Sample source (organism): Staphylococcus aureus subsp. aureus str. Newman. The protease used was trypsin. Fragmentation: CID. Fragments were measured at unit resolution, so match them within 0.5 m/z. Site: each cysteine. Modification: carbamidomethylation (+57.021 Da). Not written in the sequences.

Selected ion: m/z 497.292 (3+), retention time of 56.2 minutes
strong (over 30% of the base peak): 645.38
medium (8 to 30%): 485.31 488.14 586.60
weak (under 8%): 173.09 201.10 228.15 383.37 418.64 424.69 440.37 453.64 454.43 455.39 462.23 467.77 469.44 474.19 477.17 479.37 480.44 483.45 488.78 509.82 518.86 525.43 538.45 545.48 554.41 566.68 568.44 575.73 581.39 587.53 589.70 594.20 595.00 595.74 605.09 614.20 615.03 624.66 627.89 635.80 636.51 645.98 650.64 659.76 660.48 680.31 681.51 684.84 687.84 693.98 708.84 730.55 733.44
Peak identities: 383.37 y3+ +VVR[+10.0083]; 454.43 y4+ +A; 538.45 y10++; 645.38 y12++ +TL; 201.10 b2+ +SI
Ranked matches: {"SITLR[+10.0083]PEGTAAVVR[+10.0083]": "99%"}
Molecular formula: C51[13C]12H112N12[15N]8O20
Share of listed intensity explained: 41%
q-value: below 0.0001
Precursor neutral mass: 1488.854 Da
Order taken from the database: S1-I2, T3-L4, R5-A10, V12-R14